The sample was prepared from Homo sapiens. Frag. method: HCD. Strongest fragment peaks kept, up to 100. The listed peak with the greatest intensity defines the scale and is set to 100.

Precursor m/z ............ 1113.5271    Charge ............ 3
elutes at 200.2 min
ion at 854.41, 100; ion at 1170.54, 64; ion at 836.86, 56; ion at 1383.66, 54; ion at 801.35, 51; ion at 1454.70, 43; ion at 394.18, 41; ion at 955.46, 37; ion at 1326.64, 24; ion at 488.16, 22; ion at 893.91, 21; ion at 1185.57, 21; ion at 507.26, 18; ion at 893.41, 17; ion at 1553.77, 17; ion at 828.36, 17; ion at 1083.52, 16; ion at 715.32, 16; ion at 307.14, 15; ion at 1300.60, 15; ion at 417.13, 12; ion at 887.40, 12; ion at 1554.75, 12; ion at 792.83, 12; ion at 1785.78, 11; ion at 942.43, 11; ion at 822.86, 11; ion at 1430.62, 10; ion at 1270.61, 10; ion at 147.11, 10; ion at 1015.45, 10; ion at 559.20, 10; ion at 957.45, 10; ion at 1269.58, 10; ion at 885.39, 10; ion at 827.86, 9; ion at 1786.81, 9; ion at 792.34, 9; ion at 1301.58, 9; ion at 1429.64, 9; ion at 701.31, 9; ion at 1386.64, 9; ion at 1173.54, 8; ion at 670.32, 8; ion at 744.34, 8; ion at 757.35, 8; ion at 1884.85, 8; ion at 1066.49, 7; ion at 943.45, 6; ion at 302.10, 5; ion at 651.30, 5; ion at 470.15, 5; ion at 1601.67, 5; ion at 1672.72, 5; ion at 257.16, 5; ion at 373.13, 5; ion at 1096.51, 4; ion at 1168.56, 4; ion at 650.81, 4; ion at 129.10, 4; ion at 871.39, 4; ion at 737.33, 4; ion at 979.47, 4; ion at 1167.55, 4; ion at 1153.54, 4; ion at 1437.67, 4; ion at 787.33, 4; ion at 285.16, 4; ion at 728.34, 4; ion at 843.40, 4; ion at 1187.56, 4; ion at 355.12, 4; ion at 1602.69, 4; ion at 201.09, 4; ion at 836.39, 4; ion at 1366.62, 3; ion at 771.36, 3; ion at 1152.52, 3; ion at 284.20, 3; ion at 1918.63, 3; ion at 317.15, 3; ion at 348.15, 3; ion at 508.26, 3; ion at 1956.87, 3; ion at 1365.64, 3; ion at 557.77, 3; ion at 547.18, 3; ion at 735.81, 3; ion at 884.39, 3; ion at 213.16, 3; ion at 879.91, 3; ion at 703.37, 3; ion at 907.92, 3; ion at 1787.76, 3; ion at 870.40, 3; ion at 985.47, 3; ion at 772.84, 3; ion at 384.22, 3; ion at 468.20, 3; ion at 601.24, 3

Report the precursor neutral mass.
Applying (m/z − 1.00728) × 3 yields 3337.559 Da.

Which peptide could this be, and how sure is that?
EAAC[Carbamidomethyl]DIARQVADEGDALVAGGVSQTPSYLSC[Carbamidomethyl]K (99%)

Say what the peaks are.
y1-H2O (129.10), y1 (147.11), b2 (201.09), internal LV (213.16), internal ALV (284.20), internal VAGG (285.16), internal DEG (302.10), y2 (307.14), internal SQT (317.15), internal PSY (348.15), internal ADEG (373.13), y3 (394.18), internal DEGD (417.13), y4 (507.26), b5 (547.18), b10(2+) (557.77), b12(2+) (650.81), b12(2+) M+1 (651.30), y5 (670.32), b13(2+) (715.32), y6 (757.35), b15-H2O(2+) (792.34), b15-NH3(2+) (792.83), b15(2+) (801.35), b16-H2O(2+) (827.86), b16-NH3(2+) (828.36), y7-H2O (836.39), b16(2+) (836.86), y7 (854.41), b17-H2O(2+) (884.39), b8 (887.40), b17(2+) (893.41), b17(2+) M+1 (893.91), y8 (955.46), b9 (1015.45), y9-NH3 (1066.49), y9 (1083.52), b10-H2O (1096.51), y10-H2O (1152.52), b11-H2O (1167.55), b11-NH3 (1168.56), y10 (1170.54), b11 (1185.57), b12 (1300.60), y12 (1326.64), y13-H2O (1365.64), y13-NH3 (1366.62), y13 (1383.66), b13 (1429.64), y14-NH3 (1437.67), y14 (1454.70), y15 (1553.77), b15 (1601.67), b16 (1672.72), b17 (1785.78), b18 (1884.85)

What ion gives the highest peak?
The peak at m/z 854.41 is y7: the last 7 residues (PSYLSCK), charge 1+.

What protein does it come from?
Betaine--homocysteine S-methyltransferase 1 (BHMT, Q93088), residues 101 to 132.

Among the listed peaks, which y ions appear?
y1, y2, y3, y4, y5, y6, y7, y8, y9, y10, y12, y13, y14 and y15.